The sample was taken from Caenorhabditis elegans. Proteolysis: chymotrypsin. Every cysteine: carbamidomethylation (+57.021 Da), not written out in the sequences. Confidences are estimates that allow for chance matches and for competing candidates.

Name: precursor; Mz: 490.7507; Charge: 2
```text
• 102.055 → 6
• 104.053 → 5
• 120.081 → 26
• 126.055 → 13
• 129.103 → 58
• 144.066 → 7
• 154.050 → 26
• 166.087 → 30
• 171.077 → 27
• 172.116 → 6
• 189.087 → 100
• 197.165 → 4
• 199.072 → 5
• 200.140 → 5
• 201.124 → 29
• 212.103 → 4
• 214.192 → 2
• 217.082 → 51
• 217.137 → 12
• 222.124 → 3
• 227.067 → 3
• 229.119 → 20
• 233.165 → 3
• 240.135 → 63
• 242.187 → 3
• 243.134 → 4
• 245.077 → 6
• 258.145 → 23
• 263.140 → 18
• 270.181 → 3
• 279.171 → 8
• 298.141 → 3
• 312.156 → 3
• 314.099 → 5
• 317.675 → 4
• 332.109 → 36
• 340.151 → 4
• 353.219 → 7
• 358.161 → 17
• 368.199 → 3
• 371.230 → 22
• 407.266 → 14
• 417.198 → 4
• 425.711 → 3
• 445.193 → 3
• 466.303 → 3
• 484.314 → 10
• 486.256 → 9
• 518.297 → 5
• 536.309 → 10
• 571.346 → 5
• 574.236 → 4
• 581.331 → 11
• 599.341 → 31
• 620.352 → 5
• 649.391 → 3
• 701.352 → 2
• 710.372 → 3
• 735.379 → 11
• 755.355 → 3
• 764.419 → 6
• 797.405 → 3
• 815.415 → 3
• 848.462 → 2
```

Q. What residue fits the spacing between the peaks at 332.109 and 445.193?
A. Subtraction gives 113.084, which matches the residue mass of leucine or isoleucine (L/I) (113.084).

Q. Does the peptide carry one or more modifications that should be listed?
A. No reportable modification.

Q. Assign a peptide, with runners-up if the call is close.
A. SEDIEKIF (prob. 0.98)

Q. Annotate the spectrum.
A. 102.055 immonium E, 120.081 immonium F, 166.087 y1, 189.087 a2, 199.072 b2-18, 217.082 b2, 279.171 y2, 314.099 b3-18, 332.109 b3, 340.151 int(EDI-18), 353.219 int(IEK-18), 358.161 int(EDI), 371.230 int(IEK), 407.266 y3, 417.198 a4, 445.193 b4, 484.314 int(IEKI), 486.256 int(DIEK), 518.297 y4-18, 536.309 y4, 574.236 b5, 649.391 y5, 764.419 y6, 797.405 b7-18, 815.415 b7